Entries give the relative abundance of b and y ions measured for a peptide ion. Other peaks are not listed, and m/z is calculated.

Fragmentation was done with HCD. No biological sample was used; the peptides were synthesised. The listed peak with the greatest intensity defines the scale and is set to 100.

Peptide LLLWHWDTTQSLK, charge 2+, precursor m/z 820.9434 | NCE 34
1301.63	23% y10
1115.55	56% y9
978.49	95% y8
964.50	10% b7
792.41	34% y7
707.86	13% y11^2
677.38	16% y6
663.40	20% b5
651.32	23% y10^2
558.28	53% y9^2
347.23	18% y3
340.26	19% b3
260.20	28% y2
227.18	84% b2
147.11	100% y1

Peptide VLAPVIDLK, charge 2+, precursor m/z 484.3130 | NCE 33
868.55	12% y8
755.47	62% y7
684.43	66% y6
587.38	15% y5
488.31	34% y4
480.32	2% b5
381.25	8% b4
378.24	5% y7^2
375.22	44% y3
342.72	50% y6^2
284.20	9% b3
260.20	45% y2
213.16	100% b2
147.11	23% y1

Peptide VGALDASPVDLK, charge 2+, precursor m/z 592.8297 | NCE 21
1085.58	16% y11
1038.55	4% b11
1028.56	9% y10
957.53	30% y9
925.46	13% b10
844.44	100% y8
810.44	3% b9
729.41	47% y7
658.38	46% y6
614.31	10% b7
571.34	31% y5
543.30	13% y11^2
527.28	16% b6
514.78	20% y10^2
479.27	13% y9^2
474.29	1% y4
456.25	32% b5
422.72	1% y8^2
375.22	8% y3
341.22	37% b4
260.20	23% y2
228.13	55% b3
157.10	19% b2
147.11	7% y1

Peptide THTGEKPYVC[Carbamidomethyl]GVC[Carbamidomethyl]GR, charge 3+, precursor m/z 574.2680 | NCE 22
1067.48	5% y9
1013.51	1% b9
970.42	1% y8
807.36	3% y7
773.84	1% b14^2
741.85	100% y13^2
708.29	12% y6
691.32	21% y12^2
665.32	2% b12^2
662.81	2% y11^2
654.32	2% b6
615.78	1% b11^2
598.29	4% y10^2
587.27	6% b10^2
548.26	9% y5
534.24	6% y9^2
526.23	3% b5
507.26	7% b9^2
491.24	1% y4
457.72	3% b8^2
404.18	1% y7^2
397.18	1% b4
392.17	2% y3
354.65	3% y6^2
340.16	7% b3
239.11	43% b2

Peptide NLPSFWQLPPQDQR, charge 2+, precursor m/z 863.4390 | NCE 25
1498.74	15% y12
1167.59	12% y9
986.51	20% b8
981.51	11% y8
873.43	7% b7
853.45	23% y7
806.42	4% y13^2
749.88	76% y12^2
740.37	100% y6
643.32	4% y5
303.18	11% y2
228.13	4% b2
175.12	3% y1

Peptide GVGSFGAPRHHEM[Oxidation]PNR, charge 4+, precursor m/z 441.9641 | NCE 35
732.85	32% y12^2
673.33	6% b8
662.29	13% y5
659.32	100% y11^2
630.80	13% y10^2
595.29	48% y9^2
546.76	6% y8^2
536.92	31% y14^3
533.25	12% y4
530.91	15% b15^3
517.91	14% y13^3
488.90	31% y12^3
439.88	15% y11^3
420.87	5% y10^3
400.18	12% y6^2
397.19	8% y9^3
386.21	13% y3
175.12	21% y1
157.10	33% b2

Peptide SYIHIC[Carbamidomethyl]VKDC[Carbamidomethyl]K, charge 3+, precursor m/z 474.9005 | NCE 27
1059.51	1% y8
922.45	17% y7
873.43	2% b7
809.36	14% y6
774.36	2% b6
668.33	11% y10^2
649.33	4% y5
638.79	1% b10^2
586.80	100% y9^2
558.78	21% b9^2
550.27	8% y4
530.26	93% y8^2
501.25	4% b4
461.73	17% y7^2
422.17	6% y3
405.19	4% y6^2
387.68	1% b6^2
364.19	2% b3
325.17	1% y5^2
307.14	37% y2
275.64	1% y4^2
251.10	32% b2
147.11	4% y1

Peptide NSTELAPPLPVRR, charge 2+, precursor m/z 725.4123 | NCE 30
1275.71	21% b12
1018.65	7% y9
923.48	2% b9
905.57	18% y8
834.53	100% y7
737.48	16% y6
668.39	13% y12^2
624.87	16% y11^2
616.29	17% b6
574.35	6% y10^2
545.26	16% b5
527.34	9% y4
509.83	37% y9^2
453.29	15% y8^2
432.17	27% b4
417.77	80% y7^2
303.13	6% b3
202.08	13% b2
175.12	45% y1

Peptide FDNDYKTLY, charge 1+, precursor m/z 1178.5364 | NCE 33
997.46	19% b8
916.44	3% y7
884.38	58% b7
783.33	11% b6
687.37	8% y5
655.24	27% b5
524.31	35% y4
492.17	100% b4
377.15	17% b3
295.17	3% y2
263.10	28% b2

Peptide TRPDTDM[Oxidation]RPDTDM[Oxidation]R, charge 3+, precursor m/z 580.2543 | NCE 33
750.31	6% y6
741.30	13% y12^2
709.30	100% b12^2
686.31	85% b6
635.26	9% y10^2
601.27	13% b10^2
527.23	43% y8^2
495.23	74% b8^2
470.24	12% b4
322.15	60% y2
258.16	52% b2
175.12	5% y1